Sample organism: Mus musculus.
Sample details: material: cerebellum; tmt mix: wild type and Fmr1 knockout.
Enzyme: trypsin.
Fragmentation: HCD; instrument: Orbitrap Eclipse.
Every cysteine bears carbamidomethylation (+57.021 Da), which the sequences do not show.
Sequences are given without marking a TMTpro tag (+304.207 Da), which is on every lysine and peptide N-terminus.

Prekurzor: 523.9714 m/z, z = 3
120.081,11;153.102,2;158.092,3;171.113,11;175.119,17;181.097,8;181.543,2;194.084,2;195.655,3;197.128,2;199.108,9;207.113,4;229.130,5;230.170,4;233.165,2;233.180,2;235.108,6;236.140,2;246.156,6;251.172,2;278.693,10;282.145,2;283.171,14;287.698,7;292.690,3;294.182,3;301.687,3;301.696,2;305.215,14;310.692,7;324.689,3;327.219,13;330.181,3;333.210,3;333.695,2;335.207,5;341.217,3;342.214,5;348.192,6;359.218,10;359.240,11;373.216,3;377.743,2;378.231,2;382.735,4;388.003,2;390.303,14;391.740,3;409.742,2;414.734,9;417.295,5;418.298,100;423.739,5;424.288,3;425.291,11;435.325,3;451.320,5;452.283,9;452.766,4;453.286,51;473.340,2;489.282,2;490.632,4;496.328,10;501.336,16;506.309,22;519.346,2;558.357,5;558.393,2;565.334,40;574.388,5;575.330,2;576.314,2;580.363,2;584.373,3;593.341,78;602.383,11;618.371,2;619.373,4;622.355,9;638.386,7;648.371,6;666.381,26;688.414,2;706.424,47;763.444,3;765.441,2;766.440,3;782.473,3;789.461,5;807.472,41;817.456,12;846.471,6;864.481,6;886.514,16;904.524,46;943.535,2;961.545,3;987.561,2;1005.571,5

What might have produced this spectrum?
LM[Oxidation]TPTLSFLAR (confidence 0.99)

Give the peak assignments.
175.119 (y1); 246.156 (y2); 359.240 (y3); 506.309 (y4); 593.341 (y5); 706.424 (y6); 807.472 (y7); 904.524 (y8); 452.766 (y8^2); 1005.571 (y9); 418.298 (b1); 565.334 (b2); 666.381 (b3); 864.481 (b5); 158.092 (y1-NH3); 229.130 (y2-NH3); 342.214 (y3-NH3); 489.282 (y4-NH3); 575.330 (y5-H2O); 576.314 (y5-NH3); 688.414 (y6-H2O); 789.461 (y7-H2O); 886.514 (y8-H2O); 987.561 (y9-H2O); 501.336 (b2-CH4SO); 602.383 (b3-CH4SO); 648.371 (b3-H2O); 846.471 (b5-H2O); 390.303 (a1); 638.386 (a3); 171.113 (int. TP-CO); 181.097 (int. TP-H2O); 199.108 (int. TP); 207.113 (int. SF-CO); 235.108 (int. SF); 330.181 (int. LSF-H2O); 348.192 (int. LSF); 120.081 (imm F); 305.215 (whole tag)

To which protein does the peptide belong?
MAP7 domain-containing protein 1 (Map7d1, A2AJI0), residues 302 to 312.

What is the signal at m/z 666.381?
That peak, m/z 666.381, is b3: the first 3 residues (LMT), charge 1+.